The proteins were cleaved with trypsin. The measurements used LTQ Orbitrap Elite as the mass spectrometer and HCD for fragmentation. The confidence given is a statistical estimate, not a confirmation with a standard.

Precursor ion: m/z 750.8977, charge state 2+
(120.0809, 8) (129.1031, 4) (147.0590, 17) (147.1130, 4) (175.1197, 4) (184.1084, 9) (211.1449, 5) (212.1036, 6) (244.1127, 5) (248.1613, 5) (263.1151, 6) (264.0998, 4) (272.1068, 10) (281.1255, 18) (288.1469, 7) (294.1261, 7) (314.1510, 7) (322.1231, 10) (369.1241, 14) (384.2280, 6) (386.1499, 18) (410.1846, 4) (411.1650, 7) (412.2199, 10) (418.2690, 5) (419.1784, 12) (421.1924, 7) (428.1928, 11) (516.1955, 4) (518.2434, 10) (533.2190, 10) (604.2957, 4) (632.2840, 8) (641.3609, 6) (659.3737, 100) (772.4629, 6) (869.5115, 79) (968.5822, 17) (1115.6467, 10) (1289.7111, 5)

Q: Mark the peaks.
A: {"immonium F": 120.0809, "y1-H2O": 129.1031, "y1": 147.1130, "a2": 184.1084, "int(PI)": 211.1449, "b2": 212.1036, "int(PC[Propionamide]-CO)": 244.1127, "y2": 248.1613, "int(PC[Propionamide])": 272.1068, "int(C[Propionamide]F-CO)": 294.1261, "int(C[Propionamide]F)": 322.1231, "b3-NH3": 369.1241, "b3": 386.1499, "int(PGSGL)": 412.2199, "y4": 418.2690, "int(PC[Propionamide]F)": 419.1784, "int(C[Propionamide]FV)": 421.1924, "b4-NH3": 516.1955, "int(PC[Propionamide]FV)": 518.2434, "b4": 533.2190, "a5": 604.2957, "b5": 632.2840, "y7-H2O": 641.3609, "y7": 659.3737, "y8": 772.4629, "y9": 869.5115, "y10": 968.5822, "y11": 1115.6467}

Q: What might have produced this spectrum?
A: NPC[Propionamide]FVPIPGSGLTK
Confidence: confident

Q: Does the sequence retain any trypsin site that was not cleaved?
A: No site was missed.

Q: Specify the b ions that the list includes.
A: b2, b3, b4 and b5.

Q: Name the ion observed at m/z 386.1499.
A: That peak, m/z 386.1499, is b3: the first 3 residues (NPC), charge 1+.